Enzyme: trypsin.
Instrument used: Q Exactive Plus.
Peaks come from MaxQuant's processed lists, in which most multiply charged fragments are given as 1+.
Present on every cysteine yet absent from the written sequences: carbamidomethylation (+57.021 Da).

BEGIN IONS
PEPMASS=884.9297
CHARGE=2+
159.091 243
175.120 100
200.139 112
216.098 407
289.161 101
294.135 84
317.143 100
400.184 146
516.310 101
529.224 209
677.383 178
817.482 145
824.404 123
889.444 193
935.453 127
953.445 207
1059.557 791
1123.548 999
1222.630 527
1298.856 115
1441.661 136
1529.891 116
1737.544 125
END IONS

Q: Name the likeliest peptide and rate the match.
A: TNTTEVGLEM(+15.99)QFLNR
Conf.: 99%

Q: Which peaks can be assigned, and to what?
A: {"y1": 175.120, "b2": 216.098, "y2": 289.161, "b3": 317.143, "b4-H2O": 400.184, "b5-H2O": 529.224, "y5": 677.383, "y6": 824.404, "y7-CH4SO": 889.444, "y7-H2O": 935.453, "y7": 953.445, "y9-CH4SO": 1059.557, "y9": 1123.548, "y10": 1222.630}

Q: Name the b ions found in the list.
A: b2 and b3.